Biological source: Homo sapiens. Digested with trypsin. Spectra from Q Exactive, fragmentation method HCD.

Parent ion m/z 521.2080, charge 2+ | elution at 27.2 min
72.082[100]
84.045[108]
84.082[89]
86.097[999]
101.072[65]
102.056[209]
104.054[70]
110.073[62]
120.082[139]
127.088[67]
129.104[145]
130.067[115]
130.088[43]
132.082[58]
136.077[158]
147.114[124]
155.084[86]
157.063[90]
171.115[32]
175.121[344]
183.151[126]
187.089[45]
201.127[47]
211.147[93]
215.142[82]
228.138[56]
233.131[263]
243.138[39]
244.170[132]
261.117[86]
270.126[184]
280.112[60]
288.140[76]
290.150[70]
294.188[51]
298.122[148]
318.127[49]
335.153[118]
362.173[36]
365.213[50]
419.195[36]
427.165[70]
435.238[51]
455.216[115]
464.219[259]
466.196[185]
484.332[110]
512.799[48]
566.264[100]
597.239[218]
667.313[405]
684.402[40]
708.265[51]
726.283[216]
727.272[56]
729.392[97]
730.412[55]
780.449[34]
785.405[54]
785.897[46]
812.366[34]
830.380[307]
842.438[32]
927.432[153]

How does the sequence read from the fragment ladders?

Since the precursor at m/z 521.2080 has charge 2+, its neutral mass is 1040.401 Da.

The y ladder begins at 19.018 (water plus a proton) and is read from the C-terminus:
y1 175.121: +156.103 = R
y2 335.153: +160.032 = C(+57.02)
y3 466.196: +131.043 = M
y4 597.239: +131.043 = M
y5 726.283: +129.044 = E
From the last y ion up to MH+: 315.13 = tentatively E + W, order unknown

The steps fix <315.13>EMMC(+57.02)R, where a mass stands for residues that they leave open.

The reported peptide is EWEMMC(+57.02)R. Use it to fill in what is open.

315.13: EW, 315.122 by calculation
Peptide mass: 1040.388 Da (calculated).

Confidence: secure, 99%
Peak identities: 84.045 Imm-E-18 | 102.056 a(1) | 104.054 Imm-M | 175.121 y(1) | 288.140 a(2) | 298.122 b(2)-18 | 318.127 y(2)-17 | 335.153 y(2) | 427.165 b(3)-18 | 466.196 y(3) | 597.239 y(4) | 708.265 y(5)-18 | 726.283 y(5)